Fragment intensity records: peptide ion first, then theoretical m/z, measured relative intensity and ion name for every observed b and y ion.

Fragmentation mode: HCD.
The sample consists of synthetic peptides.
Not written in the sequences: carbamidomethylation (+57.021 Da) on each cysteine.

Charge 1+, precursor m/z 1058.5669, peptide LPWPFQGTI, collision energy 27
211.1441	4	b2
397.2234	8	b3
418.2296	8	y4
494.2762	5	b4
641.3446	6	b5
662.3508	100	y6
769.4032	10	b6
848.4301	31	y7
927.4723	8	b8
945.4828	16	y8

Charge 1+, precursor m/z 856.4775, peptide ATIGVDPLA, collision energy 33
173.0921	9	b2
203.1390	12	y2
286.1761	3	b3
300.1918	100	y3
343.1976	44	b4
415.2187	36	y4
442.2660	9	b5
557.2930	14	b6
654.3457	3	b7
684.3926	8	y7
767.4298	4	b8

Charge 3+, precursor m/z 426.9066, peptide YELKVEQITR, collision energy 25
175.1190	4	y1
276.1666	12	y2
293.1132	23	b2
381.7053	1	b6 2+
389.2507	15	y3
406.1973	1	b3
437.2613	30	y7 2+
445.7346	1	b7 2+
493.8033	100	y8 2+
517.3093	13	y4
558.3246	46	y9 2+
633.3607	1	b5
646.3519	18	y5
745.4203	30	y6
762.4033	1	b6
873.5153	3	y7
890.4618	2	b7